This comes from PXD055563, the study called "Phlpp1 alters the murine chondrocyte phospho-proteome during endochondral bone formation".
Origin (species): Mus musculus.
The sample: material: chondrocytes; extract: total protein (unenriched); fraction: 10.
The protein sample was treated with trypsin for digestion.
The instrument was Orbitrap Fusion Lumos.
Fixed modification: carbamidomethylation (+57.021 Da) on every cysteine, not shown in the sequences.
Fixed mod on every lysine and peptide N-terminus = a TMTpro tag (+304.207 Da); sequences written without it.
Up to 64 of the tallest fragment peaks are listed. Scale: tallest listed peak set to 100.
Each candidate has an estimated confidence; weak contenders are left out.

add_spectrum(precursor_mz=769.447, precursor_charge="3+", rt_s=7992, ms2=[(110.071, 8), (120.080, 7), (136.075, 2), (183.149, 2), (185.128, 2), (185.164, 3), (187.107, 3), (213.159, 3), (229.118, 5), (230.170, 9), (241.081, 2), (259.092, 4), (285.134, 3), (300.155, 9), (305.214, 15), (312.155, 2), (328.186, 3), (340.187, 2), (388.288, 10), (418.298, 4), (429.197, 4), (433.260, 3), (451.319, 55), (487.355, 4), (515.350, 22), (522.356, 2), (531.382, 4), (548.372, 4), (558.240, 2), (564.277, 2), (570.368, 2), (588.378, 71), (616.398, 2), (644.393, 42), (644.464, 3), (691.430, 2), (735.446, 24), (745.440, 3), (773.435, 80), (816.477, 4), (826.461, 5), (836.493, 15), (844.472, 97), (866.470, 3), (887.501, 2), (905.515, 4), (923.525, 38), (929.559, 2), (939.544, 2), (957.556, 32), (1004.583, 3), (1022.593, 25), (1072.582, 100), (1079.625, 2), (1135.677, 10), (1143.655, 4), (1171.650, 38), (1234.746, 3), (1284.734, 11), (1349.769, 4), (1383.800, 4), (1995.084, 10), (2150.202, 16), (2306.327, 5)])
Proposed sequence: PLEEALDVIVSTFHK, probability 99%
PTMs: only the fixed ones
Formula: C94[13C]14H174N20[15N]4O30
Calculated monoisotopic mass: 2305.3179 Da
Explained intensity: 90%
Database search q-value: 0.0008
Protein match: Protein S100-A4 (S100a4, P07091)
Residues: 4-18
Taxon: Mus musculus
Measured neutral mass: 2305.319 Da
Annotation: {"Imm-H": 110.071, "Imm-F": 120.080, "internal AL": 185.128, "internal VI-CO": 185.164, "internal VS": 187.107, "internal VI": 213.159, "internal LD": 229.118, "internal EE-H2O": 241.081, "internal EE": 259.092, "internal FH": 285.134, "internal ALD": 300.155, "cleaved tag": 305.214, "internal LDV": 328.186, "internal EALD": 429.197, "y1": 451.319, "a2": 487.355, "b2": 515.350, "y2-H2O": 570.368, "y2": 588.378, "a3": 616.398, "b3": 644.393, "y3": 735.446, "a4": 745.440, "b4": 773.435, "a5": 816.477, "b5-H2O": 826.461, "y4": 836.493, "b5": 844.472, "y5-H2O": 905.515, "y5": 923.525, "a6": 929.559, "b6-H2O": 939.544, "b6": 957.556, "y6-H2O": 1004.583, "y6": 1022.593, "b7": 1072.582, "y7": 1135.677, "a8": 1143.655, "b8": 1171.650, "y8": 1234.746, "b9": 1284.734, "y9": 1349.769, "b10": 1383.800, "p": 2306.327}